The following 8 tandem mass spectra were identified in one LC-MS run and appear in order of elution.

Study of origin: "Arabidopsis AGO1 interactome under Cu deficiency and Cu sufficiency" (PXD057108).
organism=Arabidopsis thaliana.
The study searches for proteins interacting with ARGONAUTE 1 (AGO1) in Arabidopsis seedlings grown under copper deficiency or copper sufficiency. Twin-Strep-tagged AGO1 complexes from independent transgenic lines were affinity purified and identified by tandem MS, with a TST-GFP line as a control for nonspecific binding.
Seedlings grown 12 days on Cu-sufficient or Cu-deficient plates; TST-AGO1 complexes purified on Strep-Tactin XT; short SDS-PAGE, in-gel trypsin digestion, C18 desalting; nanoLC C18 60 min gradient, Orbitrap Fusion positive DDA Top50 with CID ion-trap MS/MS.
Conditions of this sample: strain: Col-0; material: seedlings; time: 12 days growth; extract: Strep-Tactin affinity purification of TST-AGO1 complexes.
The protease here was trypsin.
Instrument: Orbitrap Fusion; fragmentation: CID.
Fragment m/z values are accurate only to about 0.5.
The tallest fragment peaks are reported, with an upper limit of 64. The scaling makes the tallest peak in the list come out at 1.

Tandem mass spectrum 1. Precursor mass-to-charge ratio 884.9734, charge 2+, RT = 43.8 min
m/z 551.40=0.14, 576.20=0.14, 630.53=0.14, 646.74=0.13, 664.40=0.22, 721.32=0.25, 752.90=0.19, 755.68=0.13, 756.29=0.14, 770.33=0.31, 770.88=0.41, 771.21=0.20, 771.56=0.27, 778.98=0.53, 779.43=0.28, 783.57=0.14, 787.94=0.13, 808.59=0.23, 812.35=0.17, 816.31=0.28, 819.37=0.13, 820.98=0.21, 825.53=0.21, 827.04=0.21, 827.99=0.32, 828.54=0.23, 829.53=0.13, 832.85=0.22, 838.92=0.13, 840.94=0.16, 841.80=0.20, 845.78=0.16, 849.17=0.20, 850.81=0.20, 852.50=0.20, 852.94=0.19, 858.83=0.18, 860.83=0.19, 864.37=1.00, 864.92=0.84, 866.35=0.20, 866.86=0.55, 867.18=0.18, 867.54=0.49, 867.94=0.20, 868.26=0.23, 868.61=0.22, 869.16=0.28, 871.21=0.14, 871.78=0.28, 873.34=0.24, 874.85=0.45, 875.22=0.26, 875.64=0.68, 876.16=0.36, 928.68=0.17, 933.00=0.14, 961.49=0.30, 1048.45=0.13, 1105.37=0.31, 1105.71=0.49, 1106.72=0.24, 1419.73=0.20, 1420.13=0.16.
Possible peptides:
#1 VIHNSIGSPVNSFIER, 90%
What each peak is:
m/z 551.40=0.14 b5, 576.20=0.14 ?, 630.53=0.14 ?, 646.74=0.13 ?, 664.40=0.22 b6, 721.32=0.25 b7, 752.90=0.19 ?, 755.68=0.13 ?, 756.29=0.14 ?, 770.33=0.31 ?, 770.88=0.41 ?, 771.21=0.20 ?, 771.56=0.27 ?, 778.98=0.53 y14^2, 779.43=0.28 ?, 783.57=0.14 ?, 787.94=0.13 ?, 808.59=0.23 ?, 812.35=0.17 ?, 816.31=0.28 ?, 819.37=0.13 ?, 820.98=0.21 ?, 825.53=0.21 ?, 827.04=0.21 ?, 827.99=0.32 ?, 828.54=0.23 ?, 829.53=0.13 ?, 832.85=0.22 ?, 838.92=0.13 ?, 840.94=0.16 ?, 841.80=0.20 ?, 845.78=0.16 ?, 849.17=0.20 ?, 850.81=0.20 ?, 852.50=0.20 ?, 852.94=0.19 ?, 858.83=0.18 ?, 860.83=0.19 ?, 864.37=1.00 y7, 864.92=0.84 ?, 866.35=0.20 ?, 866.86=0.55 ?, 867.18=0.18 ?, 867.54=0.49 ?, 867.94=0.20 ?, 868.26=0.23 ?, 868.61=0.22 ?, 869.16=0.28 ?, 871.21=0.14 ?, 871.78=0.28 ?, 873.34=0.24 ?, 874.85=0.45 ?, 875.22=0.26 ?, 875.64=0.68 precursor-18^2, 876.16=0.36 ?, 928.68=0.17 ?, 933.00=0.14 ?, 961.49=0.30 y8, 1048.45=0.13 y9, 1105.37=0.31 ?, 1105.71=0.49 y10, 1106.72=0.24 y10+i, 1419.73=0.20 y13, 1420.13=0.16 ?.

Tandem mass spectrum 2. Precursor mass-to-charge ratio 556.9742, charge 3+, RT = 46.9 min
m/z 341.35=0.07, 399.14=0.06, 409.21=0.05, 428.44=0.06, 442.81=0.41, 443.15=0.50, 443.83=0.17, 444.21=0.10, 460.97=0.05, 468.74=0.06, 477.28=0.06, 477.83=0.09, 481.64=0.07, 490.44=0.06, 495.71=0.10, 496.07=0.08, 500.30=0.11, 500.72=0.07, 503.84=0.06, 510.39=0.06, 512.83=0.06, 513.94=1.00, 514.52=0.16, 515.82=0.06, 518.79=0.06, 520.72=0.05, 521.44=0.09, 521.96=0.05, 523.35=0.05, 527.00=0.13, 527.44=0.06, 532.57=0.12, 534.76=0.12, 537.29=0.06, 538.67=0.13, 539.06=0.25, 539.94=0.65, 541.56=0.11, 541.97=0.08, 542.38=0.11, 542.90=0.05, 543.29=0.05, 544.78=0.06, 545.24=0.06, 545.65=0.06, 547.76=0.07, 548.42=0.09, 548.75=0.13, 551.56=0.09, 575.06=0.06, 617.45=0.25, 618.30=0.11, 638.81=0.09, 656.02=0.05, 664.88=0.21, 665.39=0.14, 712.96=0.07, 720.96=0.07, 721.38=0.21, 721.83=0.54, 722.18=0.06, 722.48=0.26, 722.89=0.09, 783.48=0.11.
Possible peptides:
#1 NLINAVRDGVGLENGK, 85%
What each peak is:
m/z 341.35=0.07 b3, 399.14=0.06 ?, 409.21=0.05 ?, 428.44=0.06 ?, 442.81=0.41 ?, 443.15=0.50 ?, 443.83=0.17 ?, 444.21=0.10 ?, 460.97=0.05 ?, 468.74=0.06 ?, 477.28=0.06 ?, 477.83=0.09 ?, 481.64=0.07 ?, 490.44=0.06 ?, 495.71=0.10 ?, 496.07=0.08 ?, 500.30=0.11 ?, 500.72=0.07 ?, 503.84=0.06 ?, 510.39=0.06 ?, 512.83=0.06 ?, 513.94=1.00 y10-18^2, 514.52=0.16 ?, 515.82=0.06 ?, 518.79=0.06 ?, 520.72=0.05 ?, 521.44=0.09 ?, 521.96=0.05 ?, 523.35=0.05 ?, 527.00=0.13 b10^2, 527.44=0.06 ?, 532.57=0.12 ?, 534.76=0.12 ?, 537.29=0.06 ?, 538.67=0.13 ?, 539.06=0.25 ?, 539.94=0.65 ?, 541.56=0.11 ?, 541.97=0.08 ?, 542.38=0.11 ?, 542.90=0.05 ?, 543.29=0.05 ?, 544.78=0.06 ?, 545.24=0.06 ?, 545.65=0.06 ?, 547.76=0.07 ?, 548.42=0.09 ?, 548.75=0.13 ?, 551.56=0.09 ?, 575.06=0.06 ?, 617.45=0.25 y6, 618.30=0.11 y6+i, 638.81=0.09 ?, 656.02=0.05 ?, 664.88=0.21 y13^2, 665.39=0.14 ?, 712.96=0.07 ?, 720.96=0.07 ?, 721.38=0.21 ?, 721.83=0.54 y14^2, 722.18=0.06 ?, 722.48=0.26 ?, 722.89=0.09 ?, 783.48=0.11 ?.

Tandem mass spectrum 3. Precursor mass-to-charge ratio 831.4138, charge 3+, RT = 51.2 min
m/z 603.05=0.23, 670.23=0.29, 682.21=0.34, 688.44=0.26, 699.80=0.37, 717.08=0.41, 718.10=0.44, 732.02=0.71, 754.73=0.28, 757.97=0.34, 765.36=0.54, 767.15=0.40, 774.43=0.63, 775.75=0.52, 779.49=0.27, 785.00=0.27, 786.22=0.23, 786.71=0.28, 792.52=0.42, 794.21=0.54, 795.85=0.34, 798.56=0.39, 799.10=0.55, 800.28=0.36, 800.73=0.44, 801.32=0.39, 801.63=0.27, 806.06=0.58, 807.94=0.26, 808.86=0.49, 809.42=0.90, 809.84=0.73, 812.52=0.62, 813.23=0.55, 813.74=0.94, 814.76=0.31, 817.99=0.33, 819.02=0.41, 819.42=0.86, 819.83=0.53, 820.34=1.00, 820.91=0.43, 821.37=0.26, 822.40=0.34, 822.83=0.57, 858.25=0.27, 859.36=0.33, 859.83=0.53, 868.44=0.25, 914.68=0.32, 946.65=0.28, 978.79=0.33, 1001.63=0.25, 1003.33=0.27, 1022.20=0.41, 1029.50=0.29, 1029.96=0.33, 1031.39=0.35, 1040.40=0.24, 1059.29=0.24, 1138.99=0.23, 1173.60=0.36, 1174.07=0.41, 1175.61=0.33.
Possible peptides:
#1 NGDYSPSRLQAQTEAVNLLC[Carbamidomethyl]GAK, 90%
What each peak is:
m/z 603.05=0.23 ?, 670.23=0.29 ?, 682.21=0.34 ?, 688.44=0.26 ?, 699.80=0.37 ?, 717.08=0.41 ?, 718.10=0.44 ?, 732.02=0.71 ?, 754.73=0.28 ?, 757.97=0.34 ?, 765.36=0.54 ?, 767.15=0.40 ?, 774.43=0.63 ?, 775.75=0.52 ?, 779.49=0.27 ?, 785.00=0.27 ?, 786.22=0.23 ?, 786.71=0.28 ?, 792.52=0.42 ?, 794.21=0.54 ?, 795.85=0.34 ?, 798.56=0.39 ?, 799.10=0.55 ?, 800.28=0.36 ?, 800.73=0.44 ?, 801.32=0.39 ?, 801.63=0.27 ?, 806.06=0.58 ?, 807.94=0.26 ?, 808.86=0.49 ?, 809.42=0.90 ?, 809.84=0.73 b15^2, 812.52=0.62 ?, 813.23=0.55 ?, 813.74=0.94 ?, 814.76=0.31 ?, 817.99=0.33 ?, 819.02=0.41 ?, 819.42=0.86 ?, 819.83=0.53 ?, 820.34=1.00 ?, 820.91=0.43 ?, 821.37=0.26 ?, 822.40=0.34 ?, 822.83=0.57 ?, 858.25=0.27 ?, 859.36=0.33 b16^2 or b8-18, 859.83=0.53 ?, 868.44=0.25 ?, 914.68=0.32 ?, 946.65=0.28 ?, 978.79=0.33 y18^2, 1001.63=0.25 ?, 1003.33=0.27 ?, 1022.20=0.41 y19^2, 1029.50=0.29 b19^2, 1029.96=0.33 ?, 1031.39=0.35 ?, 1040.40=0.24 ?, 1059.29=0.24 ?, 1138.99=0.23 ?, 1173.60=0.36 b22^2, 1174.07=0.41 ?, 1175.61=0.33 y11.

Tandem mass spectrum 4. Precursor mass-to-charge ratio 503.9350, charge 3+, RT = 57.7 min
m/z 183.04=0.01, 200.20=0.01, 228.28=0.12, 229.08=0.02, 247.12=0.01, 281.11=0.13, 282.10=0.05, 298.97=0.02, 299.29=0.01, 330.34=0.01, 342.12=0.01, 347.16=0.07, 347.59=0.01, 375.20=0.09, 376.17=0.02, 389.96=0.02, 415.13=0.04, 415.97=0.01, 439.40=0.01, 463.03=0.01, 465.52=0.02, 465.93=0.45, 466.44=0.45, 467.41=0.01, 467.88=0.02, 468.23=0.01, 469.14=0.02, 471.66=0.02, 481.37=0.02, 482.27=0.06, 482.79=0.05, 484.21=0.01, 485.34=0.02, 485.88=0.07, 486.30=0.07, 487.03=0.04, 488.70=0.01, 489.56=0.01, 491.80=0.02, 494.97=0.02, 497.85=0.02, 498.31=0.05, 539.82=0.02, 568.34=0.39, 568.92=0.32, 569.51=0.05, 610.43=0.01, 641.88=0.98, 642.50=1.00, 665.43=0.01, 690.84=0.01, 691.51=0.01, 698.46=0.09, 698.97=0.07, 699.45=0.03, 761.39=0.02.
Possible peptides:
#1 GGLFGDGIKWNFAK, 99%
What each peak is:
m/z 183.04=0.01 ?, 200.20=0.01 ?, 228.28=0.12 b3, 229.08=0.02 ?, 247.12=0.01 ?, 281.11=0.13 ?, 282.10=0.05 ?, 298.97=0.02 ?, 299.29=0.01 ?, 330.34=0.01 ?, 342.12=0.01 ?, 347.16=0.07 ?, 347.59=0.01 ?, 375.20=0.09 b4, 376.17=0.02 b4+i, 389.96=0.02 ?, 415.13=0.04 ?, 415.97=0.01 ?, 439.40=0.01 ?, 463.03=0.01 ?, 465.52=0.02 ?, 465.93=0.45 y12^3, 466.44=0.45 ?, 467.41=0.01 ?, 467.88=0.02 ?, 468.23=0.01 ?, 469.14=0.02 ?, 471.66=0.02 ?, 481.37=0.02 ?, 482.27=0.06 y8^2, 482.79=0.05 ?, 484.21=0.01 ?, 485.34=0.02 ?, 485.88=0.07 ?, 486.30=0.07 ?, 487.03=0.04 ?, 488.70=0.01 ?, 489.56=0.01 ?, 491.80=0.02 ?, 494.97=0.02 ?, 497.85=0.02 ?, 498.31=0.05 ?, 539.82=0.02 y9^2, 568.34=0.39 y10^2, 568.92=0.32 ?, 569.51=0.05 ?, 610.43=0.01 ?, 641.88=0.98 y11^2, 642.50=1.00 ?, 665.43=0.01 ?, 690.84=0.01 ?, 691.51=0.01 ?, 698.46=0.09 y12^2, 698.97=0.07 ?, 699.45=0.03 ?, 761.39=0.02 ?.

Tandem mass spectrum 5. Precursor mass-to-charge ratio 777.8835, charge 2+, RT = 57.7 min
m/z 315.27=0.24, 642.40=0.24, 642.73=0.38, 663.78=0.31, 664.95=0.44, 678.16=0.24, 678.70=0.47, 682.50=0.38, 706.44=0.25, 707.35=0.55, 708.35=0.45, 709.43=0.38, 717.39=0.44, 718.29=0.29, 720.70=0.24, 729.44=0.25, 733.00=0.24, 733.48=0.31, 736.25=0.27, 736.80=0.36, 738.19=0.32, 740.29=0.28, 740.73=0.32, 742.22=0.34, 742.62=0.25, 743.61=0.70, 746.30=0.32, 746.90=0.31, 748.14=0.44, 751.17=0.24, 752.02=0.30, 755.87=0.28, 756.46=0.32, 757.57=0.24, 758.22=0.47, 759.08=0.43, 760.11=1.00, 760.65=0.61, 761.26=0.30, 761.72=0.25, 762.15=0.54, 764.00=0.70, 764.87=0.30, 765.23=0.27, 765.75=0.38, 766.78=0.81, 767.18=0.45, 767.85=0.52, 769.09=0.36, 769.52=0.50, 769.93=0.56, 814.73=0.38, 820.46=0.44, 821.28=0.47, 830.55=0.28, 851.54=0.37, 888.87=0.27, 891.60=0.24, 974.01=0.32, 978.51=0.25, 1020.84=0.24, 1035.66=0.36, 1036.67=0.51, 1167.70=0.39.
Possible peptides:
#1 DTGFVGSALSSNMIR, 90%
What each peak is:
m/z 315.27=0.24 ?, 642.40=0.24 ?, 642.73=0.38 ?, 663.78=0.31 ?, 664.95=0.44 ?, 678.16=0.24 ?, 678.70=0.47 ?, 682.50=0.38 ?, 706.44=0.25 ?, 707.35=0.55 y6, 708.35=0.45 ?, 709.43=0.38 ?, 717.39=0.44 ?, 718.29=0.29 ?, 720.70=0.24 y14^2, 729.44=0.25 ?, 733.00=0.24 ?, 733.48=0.31 ?, 736.25=0.27 ?, 736.80=0.36 ?, 738.19=0.32 ?, 740.29=0.28 ?, 740.73=0.32 ?, 742.22=0.34 ?, 742.62=0.25 ?, 743.61=0.70 ?, 746.30=0.32 ?, 746.90=0.31 ?, 748.14=0.44 ?, 751.17=0.24 ?, 752.02=0.30 ?, 755.87=0.28 ?, 756.46=0.32 ?, 757.57=0.24 ?, 758.22=0.47 ?, 759.08=0.43 ?, 760.11=1.00 ?, 760.65=0.61 ?, 761.26=0.30 ?, 761.72=0.25 ?, 762.15=0.54 ?, 764.00=0.70 ?, 764.87=0.30 ?, 765.23=0.27 ?, 765.75=0.38 ?, 766.78=0.81 ?, 767.18=0.45 ?, 767.85=0.52 ?, 769.09=0.36 ?, 769.52=0.50 ?, 769.93=0.56 ?, 814.73=0.38 ?, 820.46=0.44 y7, 821.28=0.47 ?, 830.55=0.28 b9-18, 851.54=0.37 ?, 888.87=0.27 ?, 891.60=0.24 y8, 974.01=0.32 ?, 978.51=0.25 y9, 1020.84=0.24 ?, 1035.66=0.36 y10, 1036.67=0.51 ?, 1167.70=0.39 ?.

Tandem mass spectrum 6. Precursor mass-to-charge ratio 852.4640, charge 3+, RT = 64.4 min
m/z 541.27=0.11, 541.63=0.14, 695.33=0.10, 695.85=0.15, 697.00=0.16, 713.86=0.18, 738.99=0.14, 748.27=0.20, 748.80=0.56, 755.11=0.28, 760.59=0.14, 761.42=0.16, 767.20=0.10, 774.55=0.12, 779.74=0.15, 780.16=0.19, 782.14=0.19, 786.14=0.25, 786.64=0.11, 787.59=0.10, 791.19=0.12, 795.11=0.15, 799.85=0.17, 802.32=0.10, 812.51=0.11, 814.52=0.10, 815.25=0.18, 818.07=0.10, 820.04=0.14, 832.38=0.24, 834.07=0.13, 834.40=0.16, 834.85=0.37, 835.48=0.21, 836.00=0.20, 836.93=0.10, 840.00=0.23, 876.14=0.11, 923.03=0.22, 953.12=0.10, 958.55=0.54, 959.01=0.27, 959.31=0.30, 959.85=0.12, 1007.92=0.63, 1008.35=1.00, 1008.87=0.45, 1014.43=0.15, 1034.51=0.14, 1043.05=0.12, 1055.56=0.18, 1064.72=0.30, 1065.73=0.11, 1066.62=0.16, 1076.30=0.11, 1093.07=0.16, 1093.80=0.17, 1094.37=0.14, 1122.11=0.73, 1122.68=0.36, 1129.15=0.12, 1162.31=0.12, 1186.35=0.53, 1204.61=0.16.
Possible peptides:
#1 ALDAGIVAQAALDVFTKEPPAKDSK, 90%
What each peak is:
m/z 541.27=0.11 b6, 541.63=0.14 ?, 695.33=0.10 ?, 695.85=0.15 ?, 697.00=0.16 ?, 713.86=0.18 ?, 738.99=0.14 ?, 748.27=0.20 ?, 748.80=0.56 ?, 755.11=0.28 ?, 760.59=0.14 ?, 761.42=0.16 ?, 767.20=0.10 ?, 774.55=0.12 ?, 779.74=0.15 ?, 780.16=0.19 ?, 782.14=0.19 ?, 786.14=0.25 ?, 786.64=0.11 ?, 787.59=0.10 ?, 791.19=0.12 ?, 795.11=0.15 ?, 799.85=0.17 ?, 802.32=0.10 ?, 812.51=0.11 ?, 814.52=0.10 ?, 815.25=0.18 ?, 818.07=0.10 ?, 820.04=0.14 ?, 832.38=0.24 ?, 834.07=0.13 ?, 834.40=0.16 ?, 834.85=0.37 ?, 835.48=0.21 ?, 836.00=0.20 ?, 836.93=0.10 ?, 840.00=0.23 ?, 876.14=0.11 ?, 923.03=0.22 y17^2, 953.12=0.10 ?, 958.55=0.54 y18^2, 959.01=0.27 ?, 959.31=0.30 ?, 959.85=0.12 ?, 1007.92=0.63 ?, 1008.35=1.00 y19^2, 1008.87=0.45 ?, 1014.43=0.15 ?, 1034.51=0.14 ?, 1043.05=0.12 ?, 1055.56=0.18 ?, 1064.72=0.30 y20^2, 1065.73=0.11 ?, 1066.62=0.16 ?, 1076.30=0.11 ?, 1093.07=0.16 y21^2, 1093.80=0.17 ?, 1094.37=0.14 ?, 1122.11=0.73 ?, 1122.68=0.36 ?, 1129.15=0.12 ?, 1162.31=0.12 ?, 1186.35=0.53 y23^2, 1204.61=0.16 ?.

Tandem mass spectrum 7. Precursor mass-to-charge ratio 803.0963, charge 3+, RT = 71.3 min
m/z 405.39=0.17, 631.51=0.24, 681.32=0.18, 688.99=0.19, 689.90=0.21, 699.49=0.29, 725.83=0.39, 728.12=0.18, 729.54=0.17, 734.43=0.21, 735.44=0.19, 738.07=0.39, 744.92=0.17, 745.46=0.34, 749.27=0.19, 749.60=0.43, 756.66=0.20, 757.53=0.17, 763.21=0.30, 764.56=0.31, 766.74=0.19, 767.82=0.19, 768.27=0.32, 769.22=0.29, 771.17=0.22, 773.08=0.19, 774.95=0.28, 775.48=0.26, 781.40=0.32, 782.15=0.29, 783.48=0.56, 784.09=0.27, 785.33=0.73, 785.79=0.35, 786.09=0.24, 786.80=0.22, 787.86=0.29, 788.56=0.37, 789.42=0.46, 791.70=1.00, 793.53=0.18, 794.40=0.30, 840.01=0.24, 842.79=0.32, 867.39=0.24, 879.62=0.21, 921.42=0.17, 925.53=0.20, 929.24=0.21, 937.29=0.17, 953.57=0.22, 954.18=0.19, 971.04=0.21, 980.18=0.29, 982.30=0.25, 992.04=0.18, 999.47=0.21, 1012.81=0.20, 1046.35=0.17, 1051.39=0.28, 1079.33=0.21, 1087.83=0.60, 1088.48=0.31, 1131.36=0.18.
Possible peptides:
#1 SM[Oxidation]QSTQSNPDRFGLLGLLSVIK, 90%
What each peak is:
m/z 405.39=0.17 ?, 631.51=0.24 ?, 681.32=0.18 ?, 688.99=0.19 ?, 689.90=0.21 ?, 699.49=0.29 ?, 725.83=0.39 ?, 728.12=0.18 ?, 729.54=0.17 y7, 734.43=0.21 ?, 735.44=0.19 ?, 738.07=0.39 ?, 744.92=0.17 ?, 745.46=0.34 ?, 749.27=0.19 b7-17, 749.60=0.43 ?, 756.66=0.20 ?, 757.53=0.17 ?, 763.21=0.30 ?, 764.56=0.31 y14^2, 766.74=0.19 ?, 767.82=0.19 ?, 768.27=0.32 ?, 769.22=0.29 ?, 771.17=0.22 ?, 773.08=0.19 ?, 774.95=0.28 ?, 775.48=0.26 ?, 781.40=0.32 ?, 782.15=0.29 ?, 783.48=0.56 b14^2, 784.09=0.27 ?, 785.33=0.73 ?, 785.79=0.35 ?, 786.09=0.24 ?, 786.80=0.22 ?, 787.86=0.29 ?, 788.56=0.37 ?, 789.42=0.46 ?, 791.70=1.00 ?, 793.53=0.18 ?, 794.40=0.30 ?, 840.01=0.24 b15^2, 842.79=0.32 y8, 867.39=0.24 ?, 879.62=0.21 ?, 921.42=0.17 ?, 925.53=0.20 ?, 929.24=0.21 y17^2, 937.29=0.17 ?, 953.57=0.22 ?, 954.18=0.19 ?, 971.04=0.21 ?, 980.18=0.29 ?, 982.30=0.25 ?, 992.04=0.18 ?, 999.47=0.21 ?, 1012.81=0.20 y10, 1046.35=0.17 ?, 1051.39=0.28 ?, 1079.33=0.21 ?, 1087.83=0.60 ?, 1088.48=0.31 ?, 1131.36=0.18 b21^2.

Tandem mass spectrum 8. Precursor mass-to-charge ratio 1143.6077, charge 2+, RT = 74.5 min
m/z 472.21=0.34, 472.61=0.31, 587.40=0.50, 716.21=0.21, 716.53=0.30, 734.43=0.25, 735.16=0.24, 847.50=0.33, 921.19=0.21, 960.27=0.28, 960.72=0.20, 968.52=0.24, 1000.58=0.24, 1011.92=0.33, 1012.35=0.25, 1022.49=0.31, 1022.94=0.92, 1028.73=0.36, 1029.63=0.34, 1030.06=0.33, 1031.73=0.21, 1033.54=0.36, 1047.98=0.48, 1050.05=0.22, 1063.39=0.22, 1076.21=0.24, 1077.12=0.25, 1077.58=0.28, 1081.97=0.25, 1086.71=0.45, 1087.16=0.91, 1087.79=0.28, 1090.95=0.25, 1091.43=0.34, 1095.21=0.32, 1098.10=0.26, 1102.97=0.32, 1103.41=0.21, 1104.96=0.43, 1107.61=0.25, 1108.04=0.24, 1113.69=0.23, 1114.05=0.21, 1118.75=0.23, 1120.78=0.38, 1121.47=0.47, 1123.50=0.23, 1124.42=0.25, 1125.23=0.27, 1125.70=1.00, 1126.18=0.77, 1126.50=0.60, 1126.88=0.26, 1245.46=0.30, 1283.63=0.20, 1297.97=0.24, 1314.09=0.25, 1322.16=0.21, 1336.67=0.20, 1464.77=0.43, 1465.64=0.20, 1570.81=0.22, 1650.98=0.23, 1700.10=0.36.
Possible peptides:
#1 ELPLALNAFEEVLLFDPNNK, 90%
What each peak is:
m/z 472.21=0.34 y4, 472.61=0.31 ?, 587.40=0.50 y5, 716.21=0.21 ?, 716.53=0.30 y6-18, 734.43=0.25 y6 or b7-17, 735.16=0.24 ?, 847.50=0.33 y7, 921.19=0.21 ?, 960.27=0.28 ?, 960.72=0.20 y8, 968.52=0.24 ?, 1000.58=0.24 ?, 1011.92=0.33 ?, 1012.35=0.25 ?, 1022.49=0.31 ?, 1022.94=0.92 y18^2, 1028.73=0.36 ?, 1029.63=0.34 ?, 1030.06=0.33 ?, 1031.73=0.21 ?, 1033.54=0.36 ?, 1047.98=0.48 ?, 1050.05=0.22 ?, 1063.39=0.22 ?, 1076.21=0.24 ?, 1077.12=0.25 ?, 1077.58=0.28 ?, 1081.97=0.25 ?, 1086.71=0.45 ?, 1087.16=0.91 ?, 1087.79=0.28 ?, 1090.95=0.25 ?, 1091.43=0.34 ?, 1095.21=0.32 ?, 1098.10=0.26 ?, 1102.97=0.32 ?, 1103.41=0.21 ?, 1104.96=0.43 ?, 1107.61=0.25 ?, 1108.04=0.24 ?, 1113.69=0.23 ?, 1114.05=0.21 ?, 1118.75=0.23 ?, 1120.78=0.38 ?, 1121.47=0.47 ?, 1123.50=0.23 ?, 1124.42=0.25 ?, 1125.23=0.27 ?, 1125.70=1.00 ?, 1126.18=0.77 ?, 1126.50=0.60 ?, 1126.88=0.26 ?, 1245.46=0.30 ?, 1283.63=0.20 ?, 1297.97=0.24 ?, 1314.09=0.25 ?, 1322.16=0.21 ?, 1336.67=0.20 ?, 1464.77=0.43 y12, 1465.64=0.20 y12+i, 1570.81=0.22 ?, 1650.98=0.23 ?, 1700.10=0.36 b15.